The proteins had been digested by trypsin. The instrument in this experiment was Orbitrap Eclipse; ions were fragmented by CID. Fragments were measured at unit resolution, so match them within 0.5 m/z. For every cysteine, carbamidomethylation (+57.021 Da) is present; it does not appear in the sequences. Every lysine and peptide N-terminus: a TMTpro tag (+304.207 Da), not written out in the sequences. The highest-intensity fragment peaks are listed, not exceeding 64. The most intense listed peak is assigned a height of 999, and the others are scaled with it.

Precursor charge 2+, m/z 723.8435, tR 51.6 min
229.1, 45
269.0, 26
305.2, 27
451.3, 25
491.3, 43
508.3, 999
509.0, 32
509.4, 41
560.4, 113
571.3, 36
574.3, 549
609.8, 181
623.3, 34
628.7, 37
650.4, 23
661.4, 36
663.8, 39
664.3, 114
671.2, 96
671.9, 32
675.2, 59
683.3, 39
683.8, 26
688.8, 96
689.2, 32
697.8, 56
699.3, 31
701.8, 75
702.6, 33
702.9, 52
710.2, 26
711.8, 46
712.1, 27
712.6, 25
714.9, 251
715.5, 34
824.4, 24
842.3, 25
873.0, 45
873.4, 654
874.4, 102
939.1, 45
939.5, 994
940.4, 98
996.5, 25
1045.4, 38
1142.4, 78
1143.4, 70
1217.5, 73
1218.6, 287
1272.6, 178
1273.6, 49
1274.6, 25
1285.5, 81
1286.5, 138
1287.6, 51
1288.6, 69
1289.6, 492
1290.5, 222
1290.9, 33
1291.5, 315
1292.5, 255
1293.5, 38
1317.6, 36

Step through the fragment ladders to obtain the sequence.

At charge 2+, a precursor m/z of 723.8435 gives a neutral mass of 1445.672 Da.

Series: y; read from: C-terminus; start: water plus a proton (19.018):
y ion 451.3: +432.3 = a mass that would fit K(+304.21)
y ion 508.3: +57.0 = G
y ion 623.3: +115.0 = D
y ion 873.4: +250.1 = tentatively H + L/I, or S + Y, order unknown
y ion 1045.4: +172.0 = tentatively A + T, or D + G, order unknown
What is left from the last y ion to MH+: 401.3 = P with the terminal +304.21

b fragments, read from the N-terminus, starting with one proton (1.007):
b ion 574.3: +573.3 = tentatively L/I + R, after taking off the terminal +304.21, order unknown
b ion 661.4: +87.1 = S
b ion 824.4: +163.0 = Y
b ion 939.5: +115.1 = D
b ion 996.5: +57.0 = G
b ion 1272.6: +276.1 = tentatively E + F, or E + M(+15.99), or L/I + Y, order unknown
Mass difference, last b ion to MH+ minus H2O: 156.1 = R

Result: P<172.0>SYDG<276.1>R, incomplete where a mass is shown.

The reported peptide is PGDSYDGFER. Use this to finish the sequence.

172.0: GD, 172.048 by calculation
276.1: FE, 276.111 by calculation
Peptide mass: 1445.675 Da (calculated).

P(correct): 99%
Assignments: y3 451.3; y4-NH3 491.3; y4 508.3; b3 574.3; y5 623.3; b4 661.4; precursor-H2O++ 714.9; b5 824.4; y7 873.4; y7 iso1 874.4; b6 939.5; b6 iso1 940.4; b7 996.5; y9 1045.4; b9 1272.6; b9 iso1 1273.6